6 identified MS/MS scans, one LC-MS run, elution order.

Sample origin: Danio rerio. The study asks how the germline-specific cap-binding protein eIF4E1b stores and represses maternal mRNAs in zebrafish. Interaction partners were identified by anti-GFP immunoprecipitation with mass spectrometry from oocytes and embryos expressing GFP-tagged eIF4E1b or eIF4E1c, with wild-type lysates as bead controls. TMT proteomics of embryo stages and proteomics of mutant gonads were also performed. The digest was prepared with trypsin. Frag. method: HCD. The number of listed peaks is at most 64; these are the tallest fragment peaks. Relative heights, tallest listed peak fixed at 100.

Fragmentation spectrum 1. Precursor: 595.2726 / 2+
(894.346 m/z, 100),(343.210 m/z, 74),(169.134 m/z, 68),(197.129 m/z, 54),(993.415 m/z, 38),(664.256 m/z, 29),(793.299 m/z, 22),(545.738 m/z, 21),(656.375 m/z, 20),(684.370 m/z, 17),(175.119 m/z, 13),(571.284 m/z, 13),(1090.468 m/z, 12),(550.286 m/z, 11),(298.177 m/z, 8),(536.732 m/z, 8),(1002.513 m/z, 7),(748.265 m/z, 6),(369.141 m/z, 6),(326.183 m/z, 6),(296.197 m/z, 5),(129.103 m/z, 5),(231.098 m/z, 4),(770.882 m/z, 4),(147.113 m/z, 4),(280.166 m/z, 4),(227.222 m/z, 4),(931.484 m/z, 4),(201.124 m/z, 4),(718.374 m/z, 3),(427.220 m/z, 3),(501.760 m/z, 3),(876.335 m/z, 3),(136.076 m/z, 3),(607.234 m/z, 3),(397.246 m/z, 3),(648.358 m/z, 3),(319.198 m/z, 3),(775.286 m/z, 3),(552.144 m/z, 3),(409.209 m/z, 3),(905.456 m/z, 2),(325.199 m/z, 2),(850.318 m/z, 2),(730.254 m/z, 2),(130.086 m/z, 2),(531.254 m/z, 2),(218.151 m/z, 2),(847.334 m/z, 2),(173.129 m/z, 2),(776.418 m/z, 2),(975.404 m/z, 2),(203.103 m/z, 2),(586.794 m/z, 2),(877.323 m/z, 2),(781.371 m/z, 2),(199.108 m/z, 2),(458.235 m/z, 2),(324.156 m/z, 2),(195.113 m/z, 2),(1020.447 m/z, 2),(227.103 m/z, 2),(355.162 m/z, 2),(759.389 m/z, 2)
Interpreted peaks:
175.12 → y1 +R
343.21 → y3 +PA
458.24 → y4 +D
607.23 → y5 +C[+45.9877]
664.26 → y6 +G
793.30 → y7 +E
894.35 → y8 +T
993.42 → y9 +V
1090.47 → y10 +P
545.74 → y10^2+
197.13 → b2 +VP
296.20 → b3 +V
397.25 → b4 +T
847.33 → b8
325.20 → y3-18
326.18 → y3-17
775.29 → y7-18
876.34 → y8-18
877.32 → y8-17
975.40 → y9-18
536.73 → y10-18^2+
169.13 → a2
173.13 → internal VT-28
201.12 → internal VT
203.10 → internal TE-28
231.10 → internal TE
280.17 → internal PVT-18
298.18 → internal PVT
427.22 → internal PVTE
First choice: VPVTEGC[+45.9877]DPAR
Est. probability: 0.90

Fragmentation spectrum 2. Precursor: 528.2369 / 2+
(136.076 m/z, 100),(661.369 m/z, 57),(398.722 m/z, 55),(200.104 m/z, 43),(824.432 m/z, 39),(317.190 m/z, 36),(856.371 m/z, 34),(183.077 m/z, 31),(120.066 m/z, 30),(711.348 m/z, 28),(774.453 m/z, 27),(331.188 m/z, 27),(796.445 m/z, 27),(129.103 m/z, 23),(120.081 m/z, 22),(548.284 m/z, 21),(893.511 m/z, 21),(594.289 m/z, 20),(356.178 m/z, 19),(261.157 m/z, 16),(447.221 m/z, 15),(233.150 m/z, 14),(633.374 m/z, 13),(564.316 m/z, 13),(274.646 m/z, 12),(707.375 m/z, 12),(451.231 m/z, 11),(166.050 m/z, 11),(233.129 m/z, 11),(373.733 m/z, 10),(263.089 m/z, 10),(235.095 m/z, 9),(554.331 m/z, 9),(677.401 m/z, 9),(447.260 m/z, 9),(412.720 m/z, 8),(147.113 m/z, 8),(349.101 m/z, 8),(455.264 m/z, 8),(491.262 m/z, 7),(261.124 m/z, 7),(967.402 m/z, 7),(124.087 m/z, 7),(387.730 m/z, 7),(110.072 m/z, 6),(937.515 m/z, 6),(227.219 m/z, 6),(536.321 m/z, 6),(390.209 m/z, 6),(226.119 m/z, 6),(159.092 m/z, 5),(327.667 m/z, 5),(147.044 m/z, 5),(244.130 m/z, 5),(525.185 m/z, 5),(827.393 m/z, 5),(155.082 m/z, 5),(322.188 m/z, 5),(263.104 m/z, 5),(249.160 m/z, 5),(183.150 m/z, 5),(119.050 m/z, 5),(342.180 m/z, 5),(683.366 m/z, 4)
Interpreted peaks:
147.11 → y1 +K
261.16 → y2 +N
447.22 → y4 +DA
594.29 → y5 +F
707.38 → y6 +L
856.37 → y7 +C[+45.9877]
200.10 → b2 +AQ
349.10 → b3 +C[+45.9877]
129.10 → y1-18
244.13 → y2-17
967.40 → y8-17
183.08 → b2-17
525.19 → internal C[+45.9877]LFD
120.08 → immonium F
First choice: AQC[+45.9877]LFDANK
Est. probability: 0.90

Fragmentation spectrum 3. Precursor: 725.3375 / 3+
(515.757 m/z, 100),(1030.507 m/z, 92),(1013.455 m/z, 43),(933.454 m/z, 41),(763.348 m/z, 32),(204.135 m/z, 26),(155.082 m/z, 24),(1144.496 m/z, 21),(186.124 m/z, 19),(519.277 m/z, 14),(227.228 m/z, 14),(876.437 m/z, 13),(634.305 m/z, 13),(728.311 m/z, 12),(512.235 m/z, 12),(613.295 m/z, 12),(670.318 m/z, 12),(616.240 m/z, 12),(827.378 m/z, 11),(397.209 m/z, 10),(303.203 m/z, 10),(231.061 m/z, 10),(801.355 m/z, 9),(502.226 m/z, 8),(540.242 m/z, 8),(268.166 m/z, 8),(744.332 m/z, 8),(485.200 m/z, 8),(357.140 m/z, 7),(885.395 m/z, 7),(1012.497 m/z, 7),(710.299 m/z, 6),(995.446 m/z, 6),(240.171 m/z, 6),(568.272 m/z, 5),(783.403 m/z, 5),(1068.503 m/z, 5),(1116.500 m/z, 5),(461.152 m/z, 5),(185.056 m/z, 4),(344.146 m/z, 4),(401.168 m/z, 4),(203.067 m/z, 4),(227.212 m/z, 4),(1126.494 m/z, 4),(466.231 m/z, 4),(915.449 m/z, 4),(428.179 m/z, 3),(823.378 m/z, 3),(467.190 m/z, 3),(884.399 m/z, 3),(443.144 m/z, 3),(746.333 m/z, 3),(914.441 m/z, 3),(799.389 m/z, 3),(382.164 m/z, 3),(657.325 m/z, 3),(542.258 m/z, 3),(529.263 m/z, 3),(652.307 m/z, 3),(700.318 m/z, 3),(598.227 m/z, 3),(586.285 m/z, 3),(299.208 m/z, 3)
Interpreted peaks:
204.14 → y2 +GK
303.20 → y3 +V
519.28 → y5 +SE
634.31 → y6 +D
763.35 → y7 +E
876.44 → y8 +I
933.45 → y9 +G
1030.51 → y10 +P
515.76 → y10^2+
746.33 → y15^2+
823.38 → y17^2+ +PG
231.06 → b2 +DD
344.15 → b3 +L
401.17 → b4 +G
529.26 → b5 +K
885.40 → b9
1013.46 → b11 +AG
1144.50 → b12 +M
186.12 → y2-18
915.45 → y9-18
1012.50 → y10-18
512.24 → b5-17
995.45 → b11-18
1126.49 → b12-18
203.07 → a2
1116.50 → a12
155.08 → internal PG
268.17 → internal PGI
299.21 → internal LGK
357.14 → internal PGSD
397.21 → internal PGIE
428.18 → internal PGSDA
461.15 → internal EDSE
485.20 → internal PGSDAG
First choice: DDLGKPGSDAGMPGIEDSEVGK
Est. probability: 0.98
Calculated monoisotopic mass: 2172.9845 Da
Precursor error: +2.8 ppm
Cleavages seen: 15 of 21
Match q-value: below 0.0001

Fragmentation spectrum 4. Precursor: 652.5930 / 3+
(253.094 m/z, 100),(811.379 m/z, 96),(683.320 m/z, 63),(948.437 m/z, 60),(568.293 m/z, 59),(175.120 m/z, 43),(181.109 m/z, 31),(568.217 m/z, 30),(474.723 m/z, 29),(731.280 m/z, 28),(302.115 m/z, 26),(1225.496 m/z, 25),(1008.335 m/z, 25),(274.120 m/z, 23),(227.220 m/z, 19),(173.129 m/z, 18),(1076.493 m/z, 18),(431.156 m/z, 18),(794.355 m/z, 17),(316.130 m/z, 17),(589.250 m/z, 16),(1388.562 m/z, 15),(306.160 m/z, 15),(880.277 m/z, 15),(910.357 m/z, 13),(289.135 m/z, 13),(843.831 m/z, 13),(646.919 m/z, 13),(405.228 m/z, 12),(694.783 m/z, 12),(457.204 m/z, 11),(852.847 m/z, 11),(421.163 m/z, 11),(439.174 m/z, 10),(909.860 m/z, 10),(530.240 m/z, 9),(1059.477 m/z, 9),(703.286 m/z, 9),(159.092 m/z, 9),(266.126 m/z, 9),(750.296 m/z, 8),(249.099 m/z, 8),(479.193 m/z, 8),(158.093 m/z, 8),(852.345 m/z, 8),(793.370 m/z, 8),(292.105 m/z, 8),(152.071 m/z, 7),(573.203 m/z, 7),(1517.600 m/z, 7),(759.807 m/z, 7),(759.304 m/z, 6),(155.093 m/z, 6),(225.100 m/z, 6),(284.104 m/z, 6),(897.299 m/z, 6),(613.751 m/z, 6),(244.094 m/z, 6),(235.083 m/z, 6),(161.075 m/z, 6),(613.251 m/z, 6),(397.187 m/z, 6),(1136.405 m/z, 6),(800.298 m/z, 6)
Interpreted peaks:
175.12 → y1 +R
306.16 → y2 +M
405.23 → y3 +V
568.29 → y4 +Y
683.32 → y5 +D
811.38 → y6 +Q
948.44 → y7 +H
474.72 → y7^2+
1076.49 → y8 +Q
1225.50 → y9 +C[+45.9877]
613.25 → y9^2+
1388.56 → y10 +Y
694.78 → y10^2+
1517.60 → y11 +E
759.30 → y11^2+
852.35 → y12^2+ +W
909.86 → y13^2+ +D
253.09 → b2 +HD
439.17 → b3 +W
568.22 → b4 +E
731.28 → b5 +Y
880.28 → b6 +C[+45.9877]
1008.34 → b7 +Q
573.20 → b8^2+ +H
158.09 → y1-17
289.14 → y2-17
793.37 → y6-18
794.36 → y6-17
397.19 → y6-18^2+
1059.48 → y8-17
530.24 → y8-17^2+
750.30 → y11-18^2+
843.83 → y12-17^2+
235.08 → b2-18
421.16 → b3-18
225.10 → a2
703.29 → a5
646.92 → prec-17^3+
244.09 → internal QD
266.13 → internal QH
274.12 → internal DW-28
302.12 → internal DW
316.13 → internal WE
431.16 → internal DWE
479.19 → internal WEY
159.09 → immonium W
613.75 → y9^2+ iso1
759.81 → y11^2+ iso1
852.85 → y12^2+ iso1
910.36 → y13^2+ iso1
First choice: HDWEYC[+45.9877]QHQDYVMR
Est. probability: 0.90

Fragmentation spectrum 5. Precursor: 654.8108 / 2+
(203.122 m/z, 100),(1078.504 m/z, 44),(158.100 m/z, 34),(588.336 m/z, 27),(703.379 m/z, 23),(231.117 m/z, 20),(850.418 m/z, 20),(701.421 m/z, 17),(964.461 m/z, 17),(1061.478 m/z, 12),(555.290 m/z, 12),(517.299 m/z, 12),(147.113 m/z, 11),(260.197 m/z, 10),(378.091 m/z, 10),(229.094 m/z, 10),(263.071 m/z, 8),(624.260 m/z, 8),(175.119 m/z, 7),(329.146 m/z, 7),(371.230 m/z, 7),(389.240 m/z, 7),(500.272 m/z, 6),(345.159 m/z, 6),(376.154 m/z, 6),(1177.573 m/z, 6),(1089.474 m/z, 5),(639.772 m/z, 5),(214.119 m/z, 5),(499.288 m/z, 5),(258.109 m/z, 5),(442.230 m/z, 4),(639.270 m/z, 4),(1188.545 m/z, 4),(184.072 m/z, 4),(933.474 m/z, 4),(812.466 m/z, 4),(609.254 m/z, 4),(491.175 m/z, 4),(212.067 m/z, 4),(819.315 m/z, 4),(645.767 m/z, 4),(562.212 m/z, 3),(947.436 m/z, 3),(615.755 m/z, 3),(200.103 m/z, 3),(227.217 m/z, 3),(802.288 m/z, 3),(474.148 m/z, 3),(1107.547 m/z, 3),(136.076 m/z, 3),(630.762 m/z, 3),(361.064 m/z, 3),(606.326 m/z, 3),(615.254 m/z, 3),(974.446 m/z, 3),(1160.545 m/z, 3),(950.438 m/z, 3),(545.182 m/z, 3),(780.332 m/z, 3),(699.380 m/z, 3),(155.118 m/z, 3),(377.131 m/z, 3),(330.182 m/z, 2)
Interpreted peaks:
147.11 → y1 +K
260.20 → y2 +L
389.24 → y3 +E
517.30 → y4 +Q
588.34 → y5 +A
701.42 → y6 +L
850.42 → y7 +C[+45.9877]
964.46 → y8 +N
1078.50 → y9 +N
1177.57 → y10 +V
231.12 → b2 +MV
345.16 → b3 +N
371.23 → y3-18
499.29 → y4-18
500.27 → y4-17
947.44 → y8-17
1061.48 → y9-17
1160.55 → y10-17
203.12 → a2
200.10 → internal AQ
214.12 → internal VN
229.09 → internal NN
258.11 → internal QE
329.15 → internal AQE
377.13 → internal NC[+45.9877]L
378.09 → internal NNC[+45.9877]
442.23 → internal LAQE
491.18 → internal NNC[+45.9877]L
First choice: MVNNC[+45.9877]LAQELK
Est. probability: 0.90

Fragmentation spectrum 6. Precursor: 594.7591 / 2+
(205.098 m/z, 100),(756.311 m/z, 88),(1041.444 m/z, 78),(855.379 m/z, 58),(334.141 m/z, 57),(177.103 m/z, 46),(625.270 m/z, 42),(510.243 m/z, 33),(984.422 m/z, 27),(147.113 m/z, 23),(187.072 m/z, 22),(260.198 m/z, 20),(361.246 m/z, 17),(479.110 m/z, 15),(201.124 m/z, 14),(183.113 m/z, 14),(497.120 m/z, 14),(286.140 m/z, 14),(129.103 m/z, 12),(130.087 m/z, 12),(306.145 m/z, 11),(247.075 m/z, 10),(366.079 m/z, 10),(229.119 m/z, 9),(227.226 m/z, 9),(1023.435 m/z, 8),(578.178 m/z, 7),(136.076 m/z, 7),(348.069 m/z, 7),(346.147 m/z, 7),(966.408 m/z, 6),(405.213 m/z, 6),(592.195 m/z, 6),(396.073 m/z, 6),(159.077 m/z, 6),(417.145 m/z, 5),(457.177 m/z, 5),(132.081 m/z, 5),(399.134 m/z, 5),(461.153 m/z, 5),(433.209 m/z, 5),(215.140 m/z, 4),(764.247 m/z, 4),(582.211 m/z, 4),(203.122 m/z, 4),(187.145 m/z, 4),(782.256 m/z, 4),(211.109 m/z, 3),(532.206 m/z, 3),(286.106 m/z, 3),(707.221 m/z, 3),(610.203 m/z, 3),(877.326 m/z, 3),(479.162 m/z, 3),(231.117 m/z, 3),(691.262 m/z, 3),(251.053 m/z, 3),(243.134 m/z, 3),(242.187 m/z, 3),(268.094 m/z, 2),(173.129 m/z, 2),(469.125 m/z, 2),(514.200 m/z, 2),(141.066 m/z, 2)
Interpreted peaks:
147.11 → y1 +K
260.20 → y2 +I
361.25 → y3 +T
510.24 → y4 +C[+45.9877]
625.27 → y5 +D
756.31 → y6 +M
855.38 → y7 +V
984.42 → y8 +E
1041.44 → y9 +G
205.10 → b2 +FG
334.14 → b3 +E
433.21 → b4 +V
129.10 → y1-18
130.09 → y1-17
242.19 → y2-18
966.41 → y8-18
1023.44 → y9-18
177.10 → a2
306.15 → a3
405.21 → a4
159.08 → internal GE-28
187.07 → internal GE
187.15 → internal TI-28
201.12 → internal EV-28
203.12 → internal VM-28
211.11 → internal EV-18
215.14 → internal TI
229.12 → internal EV
231.12 → internal VM
247.08 → internal MD
251.05 → internal C[+45.9877]T
286.14 → internal GEV
346.15 → internal VMD
348.07 → internal DC[+45.9877]T-18
366.08 → internal DC[+45.9877]T
396.07 → internal MDC[+45.9877]
479.16 → internal DC[+45.9877]TI
497.12 → internal MDC[+45.9877]T
First choice: FGEVMDC[+45.9877]TIK
Est. probability: 0.90